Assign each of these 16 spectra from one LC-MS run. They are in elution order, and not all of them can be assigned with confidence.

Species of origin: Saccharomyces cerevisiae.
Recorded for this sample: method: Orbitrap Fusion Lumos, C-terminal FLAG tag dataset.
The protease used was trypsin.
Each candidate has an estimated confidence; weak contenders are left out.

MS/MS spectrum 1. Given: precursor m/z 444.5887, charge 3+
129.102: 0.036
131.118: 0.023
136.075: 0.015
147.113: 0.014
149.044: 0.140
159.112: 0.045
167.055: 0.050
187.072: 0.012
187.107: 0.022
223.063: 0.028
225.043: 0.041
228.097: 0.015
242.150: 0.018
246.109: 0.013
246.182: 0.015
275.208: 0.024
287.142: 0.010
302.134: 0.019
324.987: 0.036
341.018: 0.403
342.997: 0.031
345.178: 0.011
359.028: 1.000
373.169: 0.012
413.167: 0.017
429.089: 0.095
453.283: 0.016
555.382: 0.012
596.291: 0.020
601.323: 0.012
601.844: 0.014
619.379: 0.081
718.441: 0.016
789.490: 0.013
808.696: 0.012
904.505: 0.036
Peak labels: y1 at 147.113 | y2 at 275.208 | y6 at 619.379 | y7 at 718.441 | y8 at 789.490 | y9 at 904.505 | b2 at 242.150 | y1-H2O at 129.102 | y12-NH3++ at 601.323
Leading candidate: IQSVDAVSSAVKK (very likely, 90%)
Bonds covered: 7 of 12
Protein's organism: Saccharomyces cerevisiae
Observed mass: 1330.744 Da

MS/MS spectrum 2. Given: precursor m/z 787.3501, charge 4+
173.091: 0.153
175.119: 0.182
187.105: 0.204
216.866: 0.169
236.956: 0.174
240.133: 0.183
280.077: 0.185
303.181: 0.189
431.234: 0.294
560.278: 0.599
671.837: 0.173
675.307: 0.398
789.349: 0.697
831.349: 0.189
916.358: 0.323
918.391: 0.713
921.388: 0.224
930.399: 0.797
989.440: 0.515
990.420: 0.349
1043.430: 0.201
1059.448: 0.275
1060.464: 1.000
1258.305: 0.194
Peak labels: y1 at 175.119 | y2 at 303.181 | y3 at 431.234 | y4 at 560.278 | y5 at 675.307 | y6 at 789.349 | y7 at 918.391 | y8 at 989.440 | y9 at 1060.464 | b7 at 831.349 | b9 at 1059.448 | b16++ at 930.399 | y9-NH3 at 1043.430 | b2-H2O at 240.133 | b16-H2O++ at 921.388
Leading candidate: EKDTDQNLDGKNQEEDVQAAENDEQQR (very likely, 90%)
Bonds covered: 12 of 26
Protein's organism: Saccharomyces cerevisiae
Observed mass: 3145.371 Da

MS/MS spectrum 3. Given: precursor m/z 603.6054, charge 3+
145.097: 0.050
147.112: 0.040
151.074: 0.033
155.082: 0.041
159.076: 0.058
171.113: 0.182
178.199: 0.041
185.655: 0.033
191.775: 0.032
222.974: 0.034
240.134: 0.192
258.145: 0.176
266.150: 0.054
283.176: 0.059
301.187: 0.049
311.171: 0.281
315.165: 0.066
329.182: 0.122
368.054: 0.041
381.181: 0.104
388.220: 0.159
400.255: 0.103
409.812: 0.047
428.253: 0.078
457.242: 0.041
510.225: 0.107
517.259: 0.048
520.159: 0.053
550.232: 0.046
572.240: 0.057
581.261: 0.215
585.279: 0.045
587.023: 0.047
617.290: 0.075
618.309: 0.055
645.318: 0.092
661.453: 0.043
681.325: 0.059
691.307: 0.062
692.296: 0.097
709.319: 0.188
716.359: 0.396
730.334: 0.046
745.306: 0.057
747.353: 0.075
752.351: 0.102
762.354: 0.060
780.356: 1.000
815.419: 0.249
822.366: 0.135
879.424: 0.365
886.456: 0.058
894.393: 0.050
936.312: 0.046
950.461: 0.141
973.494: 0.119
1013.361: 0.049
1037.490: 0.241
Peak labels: y1 at 147.112 | y4 at 388.220 | y6 at 618.309 | y7 at 747.353 | y8 at 894.393 | b2 at 258.145 | b5 at 681.325 | y7-NH3 at 730.334 | b2-H2O at 240.134
Leading candidate: KEYPYAYM[+15.9949]EETPGSK (very likely, 90%)
Bonds covered: 7 of 14
Protein's organism: Saccharomyces cerevisiae
Observed mass: 1807.794 Da

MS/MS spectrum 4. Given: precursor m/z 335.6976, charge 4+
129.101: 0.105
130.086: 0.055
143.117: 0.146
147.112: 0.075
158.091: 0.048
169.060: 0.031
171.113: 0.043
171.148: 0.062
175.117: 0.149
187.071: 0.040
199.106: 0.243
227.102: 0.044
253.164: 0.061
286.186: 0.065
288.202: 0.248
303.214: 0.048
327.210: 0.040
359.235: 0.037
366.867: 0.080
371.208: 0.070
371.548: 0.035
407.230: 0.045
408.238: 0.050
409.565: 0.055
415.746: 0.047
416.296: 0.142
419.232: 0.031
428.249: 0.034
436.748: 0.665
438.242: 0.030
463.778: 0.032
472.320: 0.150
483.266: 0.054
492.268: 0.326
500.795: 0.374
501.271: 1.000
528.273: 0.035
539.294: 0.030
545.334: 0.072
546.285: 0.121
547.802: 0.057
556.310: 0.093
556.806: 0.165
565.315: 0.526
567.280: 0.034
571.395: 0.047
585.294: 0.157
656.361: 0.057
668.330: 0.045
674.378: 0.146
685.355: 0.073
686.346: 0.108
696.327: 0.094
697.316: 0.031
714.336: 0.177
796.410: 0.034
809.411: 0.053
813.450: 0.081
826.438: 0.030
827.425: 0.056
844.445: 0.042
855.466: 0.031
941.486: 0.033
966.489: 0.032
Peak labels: y1 at 147.112 | y2 at 303.214 | y3 at 416.296 | y4 at 545.334 | y5 at 674.378 | y6++ at 415.746 | y8++ at 500.795 | y9++ at 565.315 | y10+++ at 409.565 | y1-H2O at 129.101 | y1-NH3 at 130.086 | y2-NH3 at 286.186 | y5-H2O at 656.361 | y6-NH3 at 813.450 | y6-NH3++ at 407.230 | y7-NH3++ at 463.778 | y9-H2O++ at 556.310 | y9-NH3++ at 556.806 | GLR internal at 327.210 | LREE internal at 528.273
Leading candidate: LPEGLREELRK (near certain, 99%)
Bonds covered: 9 of 10
Protein's organism: Saccharomyces cerevisiae
Observed mass: 1338.761 Da

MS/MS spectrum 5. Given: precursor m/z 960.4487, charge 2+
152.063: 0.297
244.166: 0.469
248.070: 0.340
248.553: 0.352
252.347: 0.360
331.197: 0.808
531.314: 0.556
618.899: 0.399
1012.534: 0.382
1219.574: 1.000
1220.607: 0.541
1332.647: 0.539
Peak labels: y2 at 244.166 | y3 at 331.197 | y5 at 531.314 | y11 at 1219.574 | y12 at 1332.647
Leading candidate: TAGDDGALDQTENTSISPK (very likely, 90%)
Bonds covered: 5 of 18
Protein's organism: Saccharomyces cerevisiae
Observed mass: 1918.883 Da

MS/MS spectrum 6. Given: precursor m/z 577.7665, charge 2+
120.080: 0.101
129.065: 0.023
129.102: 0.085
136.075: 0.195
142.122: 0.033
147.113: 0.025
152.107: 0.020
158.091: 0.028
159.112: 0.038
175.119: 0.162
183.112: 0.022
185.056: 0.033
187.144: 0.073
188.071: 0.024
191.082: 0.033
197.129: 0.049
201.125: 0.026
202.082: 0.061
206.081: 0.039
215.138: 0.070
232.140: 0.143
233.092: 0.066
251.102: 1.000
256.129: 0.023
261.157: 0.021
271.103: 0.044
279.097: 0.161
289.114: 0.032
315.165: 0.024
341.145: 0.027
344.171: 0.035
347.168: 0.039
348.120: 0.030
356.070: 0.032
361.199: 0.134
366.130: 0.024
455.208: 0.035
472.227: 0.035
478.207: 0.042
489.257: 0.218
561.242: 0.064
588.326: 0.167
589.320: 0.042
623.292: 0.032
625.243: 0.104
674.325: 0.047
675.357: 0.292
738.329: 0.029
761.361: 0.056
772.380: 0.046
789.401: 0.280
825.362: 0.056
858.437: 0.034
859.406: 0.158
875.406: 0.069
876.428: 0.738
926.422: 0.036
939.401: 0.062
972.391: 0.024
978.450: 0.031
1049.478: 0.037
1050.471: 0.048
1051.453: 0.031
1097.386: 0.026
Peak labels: y1 at 175.119 | y2 at 361.199 | y3 at 489.257 | y4 at 588.326 | y5 at 675.357 | y6 at 789.401 | y7 at 876.428 | b2 at 279.097 | b3 at 366.130 | y1-NH3 at 158.091 | y2-NH3 at 344.171 | y3-NH3 at 472.227 | y6-NH3 at 772.380 | y7-NH3 at 859.406 | b3-H2O at 348.120 | a2 at 251.102 | SN internal at 202.082 | SNS-H2O internal at 271.103 | SNS internal at 289.114 | SVQ internal at 315.165 | imm(Y) at 136.075
Leading candidate: DYSNSVQWR (near certain, 99%)
Bonds covered: 7 of 8
Protein's organism: Saccharomyces cerevisiae
Observed mass: 1153.518 Da

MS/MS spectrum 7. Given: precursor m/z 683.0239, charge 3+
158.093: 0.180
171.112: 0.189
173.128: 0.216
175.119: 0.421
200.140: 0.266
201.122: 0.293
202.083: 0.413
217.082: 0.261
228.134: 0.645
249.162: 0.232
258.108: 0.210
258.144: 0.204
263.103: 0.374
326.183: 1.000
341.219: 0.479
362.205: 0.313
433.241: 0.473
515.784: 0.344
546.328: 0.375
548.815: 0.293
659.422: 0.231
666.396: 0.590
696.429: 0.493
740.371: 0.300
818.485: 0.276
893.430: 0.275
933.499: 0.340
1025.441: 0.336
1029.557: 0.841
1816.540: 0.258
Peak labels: y1 at 175.119 | b3 at 228.134 | b4 at 341.219 | y1-NH3 at 158.093 | a3 at 200.140
Leading candidate: GAVIDEQAM[+15.9949]TDALRSGKIR (toss-up, 55%) or anything else (toss-up, 45%)
Observed mass: 2046.050 Da

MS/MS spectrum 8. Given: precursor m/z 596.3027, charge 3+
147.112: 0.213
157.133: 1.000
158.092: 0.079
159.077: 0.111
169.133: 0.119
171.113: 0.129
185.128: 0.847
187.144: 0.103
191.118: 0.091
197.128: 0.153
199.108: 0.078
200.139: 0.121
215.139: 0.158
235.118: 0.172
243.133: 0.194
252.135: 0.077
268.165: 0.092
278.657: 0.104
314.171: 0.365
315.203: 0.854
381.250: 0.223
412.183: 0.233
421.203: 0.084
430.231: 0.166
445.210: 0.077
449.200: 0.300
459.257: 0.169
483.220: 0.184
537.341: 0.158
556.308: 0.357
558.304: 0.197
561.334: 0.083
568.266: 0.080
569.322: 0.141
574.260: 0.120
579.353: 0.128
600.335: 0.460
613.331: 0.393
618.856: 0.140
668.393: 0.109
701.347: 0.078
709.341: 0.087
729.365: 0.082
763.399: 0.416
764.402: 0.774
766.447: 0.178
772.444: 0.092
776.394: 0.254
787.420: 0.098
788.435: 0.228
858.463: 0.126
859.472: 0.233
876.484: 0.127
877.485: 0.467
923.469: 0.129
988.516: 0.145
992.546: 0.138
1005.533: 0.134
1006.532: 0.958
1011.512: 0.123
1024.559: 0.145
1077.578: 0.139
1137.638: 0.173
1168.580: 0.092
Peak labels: y1 at 147.112 | y5 at 459.257 | y6 at 556.308 | y6++ at 278.657 | y7 at 613.331 | y8 at 776.394 | y9 at 923.469 | y13++ at 701.347 | b2 at 159.077 | b9 at 1011.512
Leading candidate: SANLPHMLFYGPPGTGK (very likely, 90%)
Bonds covered: 8 of 16
Protein's organism: Saccharomyces cerevisiae
Observed mass: 1785.886 Da

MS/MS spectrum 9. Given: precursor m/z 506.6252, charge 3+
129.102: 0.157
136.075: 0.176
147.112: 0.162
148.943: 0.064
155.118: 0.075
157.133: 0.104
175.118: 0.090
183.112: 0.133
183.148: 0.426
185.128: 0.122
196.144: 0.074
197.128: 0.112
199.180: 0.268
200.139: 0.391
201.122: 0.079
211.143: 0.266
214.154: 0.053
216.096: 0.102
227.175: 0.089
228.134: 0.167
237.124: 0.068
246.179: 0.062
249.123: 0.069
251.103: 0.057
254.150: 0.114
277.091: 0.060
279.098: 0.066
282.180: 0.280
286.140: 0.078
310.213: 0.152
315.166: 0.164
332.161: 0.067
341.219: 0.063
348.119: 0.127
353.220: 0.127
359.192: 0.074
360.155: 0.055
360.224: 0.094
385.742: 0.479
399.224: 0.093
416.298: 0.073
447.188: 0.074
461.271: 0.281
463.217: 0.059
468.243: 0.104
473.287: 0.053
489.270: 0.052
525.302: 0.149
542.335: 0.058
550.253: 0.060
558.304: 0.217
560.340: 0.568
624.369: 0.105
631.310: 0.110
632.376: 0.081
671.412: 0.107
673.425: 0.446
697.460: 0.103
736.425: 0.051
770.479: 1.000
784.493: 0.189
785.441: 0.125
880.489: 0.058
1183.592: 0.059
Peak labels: y1 at 147.112 | y2 at 246.179 | y3 at 360.224 | y4 at 461.271 | y5 at 560.340 | y6 at 673.425 | y7 at 770.479 | y7++ at 385.742 | b2 at 185.128 | b4 at 399.224 | y1-H2O at 129.102 | y5-H2O at 542.335 | b6-H2O at 631.310 | a2 at 157.133 | AVD internal at 286.140 | VPL internal at 310.213 | VTN internal at 315.166 | PLVTN internal at 525.302 | PLVTNV internal at 624.369 | imm(Y) at 136.075
Leading candidate: LAVDYSVPLVTNVK (near certain, 99%)
Bonds covered: 9 of 13
Protein's organism: Saccharomyces cerevisiae
Observed mass: 1516.854 Da

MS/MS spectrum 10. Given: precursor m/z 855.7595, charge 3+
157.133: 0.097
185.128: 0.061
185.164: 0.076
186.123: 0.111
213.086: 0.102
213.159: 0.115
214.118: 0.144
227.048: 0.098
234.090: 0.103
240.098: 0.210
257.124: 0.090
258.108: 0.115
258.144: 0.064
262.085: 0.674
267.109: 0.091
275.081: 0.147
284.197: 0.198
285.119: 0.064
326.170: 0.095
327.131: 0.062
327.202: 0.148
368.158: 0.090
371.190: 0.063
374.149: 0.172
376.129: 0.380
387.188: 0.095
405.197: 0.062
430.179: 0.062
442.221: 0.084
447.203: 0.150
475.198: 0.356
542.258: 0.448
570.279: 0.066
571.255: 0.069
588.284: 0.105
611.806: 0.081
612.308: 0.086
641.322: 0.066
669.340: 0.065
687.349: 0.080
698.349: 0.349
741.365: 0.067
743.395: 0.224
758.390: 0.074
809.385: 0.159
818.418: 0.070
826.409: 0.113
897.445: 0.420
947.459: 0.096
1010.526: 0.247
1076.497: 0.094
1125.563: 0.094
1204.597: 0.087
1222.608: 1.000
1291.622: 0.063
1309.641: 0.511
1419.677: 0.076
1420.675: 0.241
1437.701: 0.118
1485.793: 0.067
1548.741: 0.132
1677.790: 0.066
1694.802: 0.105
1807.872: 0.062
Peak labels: y3 at 405.197 | y4 at 542.258 | y5 at 641.322 | y6 at 698.349 | y7 at 826.409 | y8 at 897.445 | y9 at 1010.526 | y10 at 1125.563 | y11 at 1222.608 | y11++ at 611.806 | y12 at 1309.641 | y13 at 1437.701 | y15 at 1694.802 | y16 at 1807.872 | b2 at 262.085 | b3 at 376.129 | b4 at 475.198 | b5 at 588.284 | b6 at 687.349 | b7 at 758.390 | y2-H2O at 258.144 | y3-H2O at 387.188 | y7-NH3 at 809.385 | y11-H2O at 1204.597 | y12-H2O at 1291.622 | y13-H2O at 1419.677 | y13-NH3 at 1420.675 | y14-NH3 at 1548.741 | y15-NH3 at 1677.790 | b5-H2O at 570.279 | b5-NH3 at 571.255 | b6-H2O at 669.340 | b7-NH3 at 741.365 | a2 at 234.090 | a4 at 447.203 | AI-CO internal at 157.133 | AI internal at 185.128 | VL-CO internal at 185.164 | NV-CO internal at 186.123 | PD internal at 213.086 | VL internal at 213.159 | NV internal at 214.118 | EQ-H2O internal at 240.098 | QQ internal at 257.124 | EQ internal at 258.108 | HE internal at 267.109 | C[+57.0215]N internal at 275.081 | LVA internal at 284.197 | PDI internal at 326.170 | NVL internal at 327.202 | C[+57.0215]NV internal at 374.149 | y11++ 13C at 612.308
Leading candidate: TC[+57.0215]NVLVAIEQQSPDIAQGVHEEK (near certain, 99%)
Bonds covered: 18 of 22
Protein's organism: Saccharomyces cerevisiae
Observed mass: 2564.257 Da

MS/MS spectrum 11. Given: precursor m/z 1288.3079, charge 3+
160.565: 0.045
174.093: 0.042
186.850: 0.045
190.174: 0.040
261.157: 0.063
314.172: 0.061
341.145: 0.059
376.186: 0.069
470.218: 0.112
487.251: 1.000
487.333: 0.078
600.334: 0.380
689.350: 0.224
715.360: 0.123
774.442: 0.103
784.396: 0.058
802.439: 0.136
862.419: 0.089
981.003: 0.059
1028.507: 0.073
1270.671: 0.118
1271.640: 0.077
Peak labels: b7 at 689.350 | b8 at 802.439
Leading candidate: SNLSSTVLELKKLGIDDLVHFDFM[+15.9949]DPPAPETMMR (long shot, 25%) or SNLSSTVLELKKLGIDDLVHFDFMDPPAPETM[+15.9949]MR (long shot, 15%) or SNLSSTVLELKKLGIDDLVHFDFMDPPAPETMM[+15.9949]R (long shot, 15%) or anything else (toss-up, 45%)
Positional isomers that this scan does not fully resolve.
Observed mass: 3861.902 Da

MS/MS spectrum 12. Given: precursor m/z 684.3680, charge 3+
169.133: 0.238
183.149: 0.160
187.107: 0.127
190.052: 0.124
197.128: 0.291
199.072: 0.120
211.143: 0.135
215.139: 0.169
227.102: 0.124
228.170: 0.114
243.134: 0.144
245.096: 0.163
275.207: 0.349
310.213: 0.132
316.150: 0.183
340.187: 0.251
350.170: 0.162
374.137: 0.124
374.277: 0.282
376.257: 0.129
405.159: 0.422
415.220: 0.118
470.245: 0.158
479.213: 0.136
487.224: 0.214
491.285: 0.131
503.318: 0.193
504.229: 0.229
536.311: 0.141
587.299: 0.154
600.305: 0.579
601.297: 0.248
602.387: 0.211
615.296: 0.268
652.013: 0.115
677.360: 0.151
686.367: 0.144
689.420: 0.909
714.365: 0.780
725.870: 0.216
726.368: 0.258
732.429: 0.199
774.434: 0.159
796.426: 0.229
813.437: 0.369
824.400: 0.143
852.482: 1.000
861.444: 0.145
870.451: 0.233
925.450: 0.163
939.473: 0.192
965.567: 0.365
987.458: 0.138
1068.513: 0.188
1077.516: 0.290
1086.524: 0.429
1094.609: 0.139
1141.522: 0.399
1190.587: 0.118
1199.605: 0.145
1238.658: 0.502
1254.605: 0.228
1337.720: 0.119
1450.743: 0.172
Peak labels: y2 at 275.207 | y3 at 374.277 | y4 at 503.318 | y5 at 602.387 | y6 at 689.420 | y7 at 852.482 | y8 at 965.567 | y9 at 1094.609 | y11 at 1238.658 | y12 at 1337.720 | y14++ at 774.434 | b2 at 197.128 | b4 at 504.229 | b6 at 714.365 | b7 at 813.437 | b8 at 870.451 | b10 at 1086.524 | b11 at 1199.605 | b9-H2O at 939.473 | b10-H2O at 1068.513 | a2 at 169.133 | a6 at 686.367 | PL-CO internal at 183.149 | SV internal at 187.107 | PL internal at 211.143 | EL-CO internal at 215.139 | VK internal at 228.170 | EL internal at 243.134 | PLV internal at 310.213 | SVE internal at 316.150 | YSV internal at 350.170 | PFC[+57.0215] internal at 405.159 | SVEV internal at 415.220 | C[+57.0215]PLV internal at 470.245 | YSVE internal at 479.213 | PFC[+57.0215]PL internal at 615.296
Leading candidate: VPFC[+57.0215]PLVGSELYSVEVKK (near certain, 98%)
Bonds covered: 13 of 17
Protein's organism: Saccharomyces cerevisiae
Observed mass: 2050.082 Da

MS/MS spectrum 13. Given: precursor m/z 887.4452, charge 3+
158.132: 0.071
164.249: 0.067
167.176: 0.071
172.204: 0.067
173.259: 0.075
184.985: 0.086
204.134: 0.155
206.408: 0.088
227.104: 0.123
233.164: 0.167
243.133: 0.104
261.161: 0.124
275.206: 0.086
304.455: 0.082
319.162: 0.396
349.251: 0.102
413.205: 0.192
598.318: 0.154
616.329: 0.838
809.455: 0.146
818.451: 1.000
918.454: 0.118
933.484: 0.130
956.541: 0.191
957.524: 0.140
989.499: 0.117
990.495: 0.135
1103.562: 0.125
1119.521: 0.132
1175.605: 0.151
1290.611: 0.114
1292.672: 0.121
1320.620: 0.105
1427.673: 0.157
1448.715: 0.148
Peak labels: y7 at 818.451 | y8 at 933.484 | y10 at 1175.605 | y11 at 1290.611 | y12 at 1427.673
Leading candidate: KTLEEINELYHDEIDPATLNFR (toss-up, 60%) or anything else (toss-up, 40%)
Observed mass: 2659.314 Da

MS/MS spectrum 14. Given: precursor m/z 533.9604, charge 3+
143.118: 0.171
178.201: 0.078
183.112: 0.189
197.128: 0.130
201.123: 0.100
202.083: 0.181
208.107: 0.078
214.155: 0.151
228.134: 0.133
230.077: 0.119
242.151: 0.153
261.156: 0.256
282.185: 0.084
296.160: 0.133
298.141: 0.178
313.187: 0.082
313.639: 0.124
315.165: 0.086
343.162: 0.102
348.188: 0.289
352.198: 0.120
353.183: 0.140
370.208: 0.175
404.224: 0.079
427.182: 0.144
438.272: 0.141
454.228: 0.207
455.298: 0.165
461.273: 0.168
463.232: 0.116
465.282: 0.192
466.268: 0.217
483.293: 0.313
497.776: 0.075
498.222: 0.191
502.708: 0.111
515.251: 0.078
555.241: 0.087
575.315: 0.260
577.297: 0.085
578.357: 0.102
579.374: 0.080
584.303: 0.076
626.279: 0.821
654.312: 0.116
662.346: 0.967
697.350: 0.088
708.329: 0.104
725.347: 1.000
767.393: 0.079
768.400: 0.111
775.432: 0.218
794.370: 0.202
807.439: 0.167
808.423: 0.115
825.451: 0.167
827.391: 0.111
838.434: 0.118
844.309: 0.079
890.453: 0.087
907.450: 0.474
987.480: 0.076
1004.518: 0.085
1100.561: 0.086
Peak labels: y2 at 261.156 | y3 at 348.188 | y4 at 461.273 | y5 at 575.315 | y6 at 662.346 | y7 at 775.432 | y8 at 890.453 | b2 at 242.151 | b3 at 313.187 | b4 at 370.208 | b5 at 483.293 | b8 at 825.451 | y9-NH3 at 987.480 | y10-NH3 at 1100.561 | b3-NH3 at 296.160 | b4-H2O at 352.198 | b4-NH3 at 353.183 | b5-H2O at 465.282 | b5-NH3 at 466.268 | b8-H2O at 807.439 | b8-NH3 at 808.423 | a2 at 214.155 | a5 at 455.298 | LS-H2O internal at 183.112 | LS internal at 201.123 | SN internal at 202.083 | LN internal at 228.134 | ND internal at 230.077 | LSN internal at 315.165 | LND internal at 343.162
Leading candidate: QLAGILNDLSNLSNK (near certain, 99%)
Bonds covered: 11 of 14
Protein's organism: Saccharomyces cerevisiae
Observed mass: 1598.859 Da

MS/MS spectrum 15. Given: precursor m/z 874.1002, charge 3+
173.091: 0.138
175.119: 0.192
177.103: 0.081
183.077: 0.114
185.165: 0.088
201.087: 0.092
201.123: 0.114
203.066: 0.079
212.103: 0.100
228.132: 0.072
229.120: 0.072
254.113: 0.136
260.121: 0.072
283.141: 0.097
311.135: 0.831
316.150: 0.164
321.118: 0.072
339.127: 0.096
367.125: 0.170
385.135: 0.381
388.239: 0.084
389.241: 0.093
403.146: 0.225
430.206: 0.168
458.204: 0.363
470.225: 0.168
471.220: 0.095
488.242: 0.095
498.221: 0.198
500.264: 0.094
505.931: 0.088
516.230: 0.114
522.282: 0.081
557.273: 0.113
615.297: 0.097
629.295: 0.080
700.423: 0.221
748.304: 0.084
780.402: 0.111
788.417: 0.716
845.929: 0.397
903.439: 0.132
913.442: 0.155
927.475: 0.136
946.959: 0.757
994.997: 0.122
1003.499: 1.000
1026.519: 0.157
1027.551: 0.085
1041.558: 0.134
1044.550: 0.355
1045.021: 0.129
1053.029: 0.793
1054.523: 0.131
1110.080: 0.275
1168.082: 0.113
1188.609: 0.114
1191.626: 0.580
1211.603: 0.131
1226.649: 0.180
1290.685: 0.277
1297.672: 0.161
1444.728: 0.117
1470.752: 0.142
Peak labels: y1 at 175.119 | y3 at 388.239 | y9++ at 522.282 | y14++ at 788.417 | y15++ at 845.929 | y16++ at 903.439 | y17++ at 946.959 | y18++ at 1003.499 | y19++ at 1053.029 | b2 at 201.087 | b4 at 403.146 | b5 at 516.230 | b6 at 615.297 | y5-NH3 at 629.295 | y8-NH3 at 913.442 | y11-NH3 at 1226.649 | y12-NH3 at 1297.672 | b2-H2O at 183.077 | b4-H2O at 385.135 | b5-H2O at 498.221 | a2 at 173.091 | a3 at 260.121 | LS internal at 201.123 | SD internal at 203.066 | LN internal at 228.132 | DI internal at 229.120 | SDI internal at 316.150
Leading candidate: EASDIVLSDDNFASILNAVEEGRR (very likely, 90%)
Bonds covered: 11 of 23
Observed mass: 2619.279 Da

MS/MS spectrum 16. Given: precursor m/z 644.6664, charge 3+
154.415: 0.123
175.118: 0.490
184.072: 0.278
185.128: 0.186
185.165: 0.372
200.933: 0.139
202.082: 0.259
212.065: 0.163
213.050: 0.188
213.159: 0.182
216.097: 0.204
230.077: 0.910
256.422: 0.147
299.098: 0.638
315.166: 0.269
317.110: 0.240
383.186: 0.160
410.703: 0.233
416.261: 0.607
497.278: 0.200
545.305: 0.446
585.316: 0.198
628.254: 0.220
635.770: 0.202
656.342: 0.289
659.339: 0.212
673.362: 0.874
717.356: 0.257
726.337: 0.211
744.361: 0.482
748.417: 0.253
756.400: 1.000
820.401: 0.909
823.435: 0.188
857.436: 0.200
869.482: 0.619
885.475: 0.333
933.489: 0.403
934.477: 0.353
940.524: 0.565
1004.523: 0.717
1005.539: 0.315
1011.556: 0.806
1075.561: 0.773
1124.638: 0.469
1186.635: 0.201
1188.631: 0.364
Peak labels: y1 at 175.118 | y4 at 416.261 | y5 at 545.305 | y6 at 673.362 | y7 at 820.401 | y7++ at 410.703 | y8 at 933.489 | y9 at 1004.523 | y10 at 1075.561 | y11 at 1188.631 | b2 at 230.077 | b3 at 317.110 | b8 at 744.361 | b9 at 857.436 | y6-NH3 at 656.342 | y7-CH4SO at 756.400 | y8-CH4SO at 869.482 | y9-CH4SO at 940.524 | y10-CH4SO at 1011.556 | y11-CH4SO at 1124.638 | b2-H2O at 212.065 | b2-NH3 at 213.050 | b3-H2O at 299.098 | b7-NH3 at 628.254 | b8-H2O at 726.337 | a2 at 202.082 | IA internal at 185.128 | VI-CO internal at 185.165 | VI internal at 213.159 | SGA internal at 216.097 | SGAV internal at 315.166
Leading candidate: NDSLSGAVIAAIM[+15.9949]QEAGLR (near certain, 99%)
Bonds covered: 11 of 18
Protein's organism: Saccharomyces cerevisiae
Observed mass: 1930.977 Da